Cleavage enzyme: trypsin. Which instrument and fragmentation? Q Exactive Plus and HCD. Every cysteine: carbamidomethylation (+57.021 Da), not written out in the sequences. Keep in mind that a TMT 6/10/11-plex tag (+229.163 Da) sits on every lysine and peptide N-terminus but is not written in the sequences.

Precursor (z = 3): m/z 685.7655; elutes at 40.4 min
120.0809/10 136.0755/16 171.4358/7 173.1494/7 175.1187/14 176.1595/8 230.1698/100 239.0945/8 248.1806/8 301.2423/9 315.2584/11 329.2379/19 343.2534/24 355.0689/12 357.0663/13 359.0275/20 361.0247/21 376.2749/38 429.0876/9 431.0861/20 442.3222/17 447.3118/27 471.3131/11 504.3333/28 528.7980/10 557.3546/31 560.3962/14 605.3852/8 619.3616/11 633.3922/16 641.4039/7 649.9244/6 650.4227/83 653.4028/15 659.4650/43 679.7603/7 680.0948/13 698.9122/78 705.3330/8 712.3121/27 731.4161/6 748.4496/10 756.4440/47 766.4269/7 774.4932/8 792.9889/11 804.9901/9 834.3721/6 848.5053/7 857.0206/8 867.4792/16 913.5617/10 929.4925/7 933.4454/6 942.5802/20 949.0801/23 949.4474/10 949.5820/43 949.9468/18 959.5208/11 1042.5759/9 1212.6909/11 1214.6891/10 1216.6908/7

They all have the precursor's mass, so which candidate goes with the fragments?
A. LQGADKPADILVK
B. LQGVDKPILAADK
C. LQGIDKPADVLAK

C = LQGIDKPADVLAK.

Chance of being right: 99%
Annotated peaks:
mz,ion
230.1698,tag ion
315.2584,a1
343.2534,b1
376.2749,y1
447.3118,y2
471.3131,b2
557.3546,b6^2
560.3962,y3
641.4039,b8^2
650.4227,y8^2
659.4650,y4
679.7603,precursor-18^3
680.0948,precursor-18^3 isotope
698.9122,b9^2
748.4496,b10^2
756.4440,b5
774.4932,y5
792.9889,y11^2
804.9901,b11^2
848.5053,y12-17^2
857.0206,y12^2
942.5802,y7